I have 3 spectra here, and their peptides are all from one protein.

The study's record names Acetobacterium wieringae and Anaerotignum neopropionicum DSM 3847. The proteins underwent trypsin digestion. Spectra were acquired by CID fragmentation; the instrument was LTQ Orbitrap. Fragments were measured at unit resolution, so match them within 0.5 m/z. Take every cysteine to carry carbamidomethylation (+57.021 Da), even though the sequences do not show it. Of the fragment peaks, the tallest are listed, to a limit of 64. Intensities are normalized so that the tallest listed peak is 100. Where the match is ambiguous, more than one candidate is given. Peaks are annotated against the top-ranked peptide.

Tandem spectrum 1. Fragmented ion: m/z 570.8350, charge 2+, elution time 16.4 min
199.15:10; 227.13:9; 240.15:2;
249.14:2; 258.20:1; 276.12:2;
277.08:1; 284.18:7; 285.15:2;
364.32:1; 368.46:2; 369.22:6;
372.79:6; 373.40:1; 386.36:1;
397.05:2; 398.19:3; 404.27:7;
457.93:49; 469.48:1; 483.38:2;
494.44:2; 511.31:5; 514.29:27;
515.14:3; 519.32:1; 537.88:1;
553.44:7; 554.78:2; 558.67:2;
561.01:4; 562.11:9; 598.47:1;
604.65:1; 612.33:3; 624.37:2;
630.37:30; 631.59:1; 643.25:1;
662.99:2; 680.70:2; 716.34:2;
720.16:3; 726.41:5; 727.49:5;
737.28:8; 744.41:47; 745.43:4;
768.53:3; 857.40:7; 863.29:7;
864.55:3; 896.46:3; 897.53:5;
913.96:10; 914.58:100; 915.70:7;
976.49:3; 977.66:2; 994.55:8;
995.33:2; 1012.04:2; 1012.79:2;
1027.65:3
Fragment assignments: 276.12 = y(2), 404.27 = y(3), 630.37 = y(5), 744.41 = y(6), 372.79 = y(6)(2+), 857.40 = y(7), 914.58 = y(8), 457.93 = y(8)(2+), 1027.65 = y(9), 514.29 = y(9)(2+), 227.13 = b(2), 284.18 = b(3), 511.31 = b(5), 737.28 = b(7), 994.55 = b(9), 612.33 = y(5)-H2O, 726.41 = y(6)-H2O, 896.46 = y(8)-H2O, 897.53 = y(8)-NH3, 976.49 = b(9)-H2O, 199.15 = a(2), 369.22 = a(4), 483.38 = a(5), 562.11 = p-H2O(2+), 745.43 = y(6) isotope, 915.70 = y(8) isotope
Assignment: IIGINPEKEK (prob. 0.99)

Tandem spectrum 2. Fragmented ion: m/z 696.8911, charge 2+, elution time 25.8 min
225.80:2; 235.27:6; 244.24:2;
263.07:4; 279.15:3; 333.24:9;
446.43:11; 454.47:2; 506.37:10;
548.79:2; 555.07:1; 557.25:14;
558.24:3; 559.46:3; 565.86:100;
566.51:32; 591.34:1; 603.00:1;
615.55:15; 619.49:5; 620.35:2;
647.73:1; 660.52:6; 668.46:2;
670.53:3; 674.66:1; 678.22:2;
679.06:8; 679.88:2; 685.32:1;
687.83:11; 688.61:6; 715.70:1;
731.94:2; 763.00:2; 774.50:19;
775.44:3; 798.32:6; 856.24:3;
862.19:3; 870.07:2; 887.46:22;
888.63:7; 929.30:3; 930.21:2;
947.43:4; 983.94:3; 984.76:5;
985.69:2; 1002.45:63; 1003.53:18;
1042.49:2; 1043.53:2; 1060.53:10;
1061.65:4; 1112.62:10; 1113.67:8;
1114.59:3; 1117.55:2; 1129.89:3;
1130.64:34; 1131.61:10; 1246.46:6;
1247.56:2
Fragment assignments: 333.24 = y(3), 446.43 = y(4), 559.46 = y(5), 660.52 = y(6), 774.50 = y(7), 887.46 = y(8), 1002.45 = y(9), 1130.64 = y(10), 565.86 = y(10)(2+), 615.55 = y(11)(2+), 263.07 = b(2), 506.37 = b(4), 619.49 = b(5), 947.43 = b(8), 1060.53 = b(9), 1117.55 = b(10), 1112.62 = y(10)-H2O, 235.27 = a(2), 687.83 = p-H2O(2+), 620.35 = b(5) isotope, 775.44 = y(7) isotope, 888.63 = y(8) isotope, 1003.53 = y(9) isotope, 1061.65 = b(9) isotope, 1131.61 = y(10) isotope
Assignment: YVKDLNTLIGEK (prob. 0.99)

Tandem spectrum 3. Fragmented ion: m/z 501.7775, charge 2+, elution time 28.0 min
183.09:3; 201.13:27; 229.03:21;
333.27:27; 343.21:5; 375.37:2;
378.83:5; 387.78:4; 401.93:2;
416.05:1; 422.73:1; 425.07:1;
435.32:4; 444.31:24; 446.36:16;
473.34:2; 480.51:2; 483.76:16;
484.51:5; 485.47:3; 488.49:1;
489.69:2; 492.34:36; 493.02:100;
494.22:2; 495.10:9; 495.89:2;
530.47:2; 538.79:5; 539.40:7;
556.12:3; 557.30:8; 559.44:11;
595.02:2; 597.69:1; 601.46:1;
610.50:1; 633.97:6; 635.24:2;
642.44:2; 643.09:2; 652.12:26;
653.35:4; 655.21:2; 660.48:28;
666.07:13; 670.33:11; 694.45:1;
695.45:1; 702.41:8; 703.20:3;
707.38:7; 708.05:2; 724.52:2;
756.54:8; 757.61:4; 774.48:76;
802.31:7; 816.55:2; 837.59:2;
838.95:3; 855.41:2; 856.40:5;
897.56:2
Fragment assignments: 333.27 = y(3), 446.36 = y(4), 559.44 = y(5), 660.48 = y(6), 774.48 = y(7), 387.78 = y(7)(2+), 229.03 = b(2), 343.21 = b(3), 444.31 = b(4), 557.30 = b(5), 670.33 = b(6), 856.40 = b(8), 756.54 = y(7)-H2O, 539.40 = b(5)-H2O, 201.13 = a(2), 493.02 = p-H2O(2+), 757.61 = y(7)-H2O isotope
Assignment: DLNTLIGEK (prob. 0.99)

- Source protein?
  4-hydroxy-3-methylbut-2-enyl diphosphate reductase (ispH, A0A1F2PHE8, Acetobacterium wieringae).

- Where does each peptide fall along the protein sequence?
  YVKDLNTLIGEK (456-467), DLNTLIGEK (459-467), IIGINPEKEK (654-663).

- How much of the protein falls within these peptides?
  Sequence coverage is 3% (22 of 751 residues).